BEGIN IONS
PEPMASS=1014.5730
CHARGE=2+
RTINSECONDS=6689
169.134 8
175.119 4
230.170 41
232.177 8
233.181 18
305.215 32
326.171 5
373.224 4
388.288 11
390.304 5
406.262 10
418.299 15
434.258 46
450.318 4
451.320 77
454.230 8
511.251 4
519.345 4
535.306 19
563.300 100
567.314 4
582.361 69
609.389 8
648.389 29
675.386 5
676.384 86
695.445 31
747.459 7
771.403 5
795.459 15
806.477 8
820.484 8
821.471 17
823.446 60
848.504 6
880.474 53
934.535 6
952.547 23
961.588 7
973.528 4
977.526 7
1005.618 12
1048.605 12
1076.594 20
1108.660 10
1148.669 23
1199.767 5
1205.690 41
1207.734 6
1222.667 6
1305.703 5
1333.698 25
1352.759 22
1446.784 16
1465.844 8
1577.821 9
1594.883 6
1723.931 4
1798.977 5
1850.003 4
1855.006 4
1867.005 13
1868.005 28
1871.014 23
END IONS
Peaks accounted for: [(305.22, "intact tag"), (326.17, "int PVQ[+0.9840]"), (406.26, "a1"), (434.26, "b1"), (451.32, "y1"), (454.23, "int PVQ[+0.9840]Q"), (535.31, "a2"), (563.30, "b2"), (567.31, "int PVQ[+0.9840]QI"), (582.36, "y2"), (648.39, "a3"), (676.38, "b3"), (695.45, "y3"), (795.46, "a4"), (806.48, "y4-NH3"), (823.45, "b4"), (880.47, "b5"), (952.55, "y5"), (977.53, "b6"), (1048.61, "a7"), (1076.59, "b7"), (1148.67, "y7"), (1205.69, "y8"), (1305.70, "a9"), (1333.70, "b9"), (1352.76, "y9"), (1446.78, "b10"), (1465.84, "y10"), (1577.82, "b11"), (1594.88, "y11")]
Proposed sequence: [+304.2071]-EEIFGPVQ[+0.9840]QIMK[+304.2071], probability 60% / [+304.2071]-EEIFGPVQQ[+0.9840]IMK[+304.2071], probability 40%

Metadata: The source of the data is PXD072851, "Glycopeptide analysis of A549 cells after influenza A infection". Sample conditions: organism: Homo sapiens; influenza A virus; strain: A549; material: cells; fraction: F13. Cleavage enzyme: trypsin. Fragmentation = HCD.